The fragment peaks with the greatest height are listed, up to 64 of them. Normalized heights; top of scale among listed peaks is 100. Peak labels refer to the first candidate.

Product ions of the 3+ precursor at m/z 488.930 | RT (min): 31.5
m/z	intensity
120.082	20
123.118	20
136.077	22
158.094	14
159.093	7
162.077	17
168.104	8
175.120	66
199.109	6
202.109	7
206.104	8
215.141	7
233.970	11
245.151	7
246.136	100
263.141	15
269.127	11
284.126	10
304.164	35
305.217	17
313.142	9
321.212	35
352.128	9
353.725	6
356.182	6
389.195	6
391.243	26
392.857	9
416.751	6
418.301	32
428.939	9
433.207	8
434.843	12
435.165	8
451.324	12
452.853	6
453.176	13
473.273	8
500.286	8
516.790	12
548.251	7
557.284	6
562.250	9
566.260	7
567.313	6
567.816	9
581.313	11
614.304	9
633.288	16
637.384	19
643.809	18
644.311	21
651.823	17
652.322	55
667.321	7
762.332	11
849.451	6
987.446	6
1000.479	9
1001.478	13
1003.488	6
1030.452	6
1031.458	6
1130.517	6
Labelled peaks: 175.120 = y1+ +R, 304.164 = y2+ +E, 433.207 = y3+ +E, 562.250 = y4+ +E, 633.288 = y5+ +A, 762.332 = y6+ +E, 418.301 = b1+ +(tmtpro)-L, 416.751 = b4++ +ERE, 516.790 = b6++ +AE, 581.313 = b7++ +E, 158.094 = y1-NH3+, 1030.452 = y8-NH3+, 305.217 = tag ion, 1031.458 = y8-NH3+ isotope
Candidate: (tmtpro)-LEREAEEER
Assignment confidence: near certain
Alternatives: none close
Modifications: a TMTpro tag on the N-terminus; Elemental formula: C54[13C]7H102N16[15N]2O23; Protein: Tyrosine-protein kinase BAZ1B (Baz1b, Q9Z277); Protein's organism: Mus musculus; Measured neutral mass: 1463.768 Da

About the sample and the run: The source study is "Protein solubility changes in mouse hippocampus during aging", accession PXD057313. The sample was sourced from Mus musculus. Conditions of this sample: run type: fraction series; material: hippocampus; fraction: 10. Peptides were generated by digestion with trypsin. Setup: Orbitrap Exploris 480, HCD.